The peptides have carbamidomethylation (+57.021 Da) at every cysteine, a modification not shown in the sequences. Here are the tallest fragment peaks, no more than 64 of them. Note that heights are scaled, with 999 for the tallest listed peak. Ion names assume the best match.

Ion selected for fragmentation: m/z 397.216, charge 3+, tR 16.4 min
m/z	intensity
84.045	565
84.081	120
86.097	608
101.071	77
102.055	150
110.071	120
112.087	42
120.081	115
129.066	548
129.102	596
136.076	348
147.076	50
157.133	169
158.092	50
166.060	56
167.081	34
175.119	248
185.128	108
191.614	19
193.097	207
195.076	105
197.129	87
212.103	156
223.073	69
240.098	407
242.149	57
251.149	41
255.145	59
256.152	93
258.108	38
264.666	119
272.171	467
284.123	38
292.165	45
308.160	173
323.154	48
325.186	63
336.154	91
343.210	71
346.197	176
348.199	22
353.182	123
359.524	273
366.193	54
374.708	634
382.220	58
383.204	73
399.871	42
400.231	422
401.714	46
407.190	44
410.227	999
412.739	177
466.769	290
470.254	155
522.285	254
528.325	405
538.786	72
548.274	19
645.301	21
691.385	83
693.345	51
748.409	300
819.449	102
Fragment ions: y1 +R 175.119, y2 +P 272.171, y3 +Q 400.231, y4 +K 528.325, y4^2 264.666, y5 +Y 691.385, y5^2 346.197, y6 +G 748.409, y6^2 374.708, y7 +A 819.449, y7^2 410.227, y8^2 +L 466.769, b2 +EQ 258.108, y1-NH3 158.092, y2-NH3 255.145, y3-H2O 382.220, y3-NH3 383.204, y4-NH3^2 256.152, y6-NH3^2 366.193, y7-NH3^2 401.714, y9-NH3^2 522.285, b2-H2O 240.098, b3-H2O 353.182, a1 102.055, internal AG 129.066, internal LA-CO 157.133, internal LA 185.128, internal QL 242.149, internal YK 292.165, E-H2O immonium 84.045, K-NH3 immonium 84.081, L/I immonium 86.097, Q immonium 101.071, R-NH3 immonium 112.087, Y immonium 136.076
Peptide candidates:
  EQLAGYKQPR | 0.99
Calculated mass: 1188.6251 Da
Matched intensity: 73%
Bond coverage: 8 of 9
Protein: Acyl-CoA synthetase (Long-chain-fatty-acid--CoA ligase) (FRAAL3400, Q0RKB4)
Protein positions: 478-487
Species: Frankia alni
Order not shown by the fragments: E1-Q2

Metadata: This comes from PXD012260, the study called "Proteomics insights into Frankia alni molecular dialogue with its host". The material is from Frankia alni ACN14a. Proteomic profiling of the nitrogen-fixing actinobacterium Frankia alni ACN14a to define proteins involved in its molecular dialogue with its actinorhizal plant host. Cleavage enzyme: trypsin. The mass spectrometer was Q Exactive.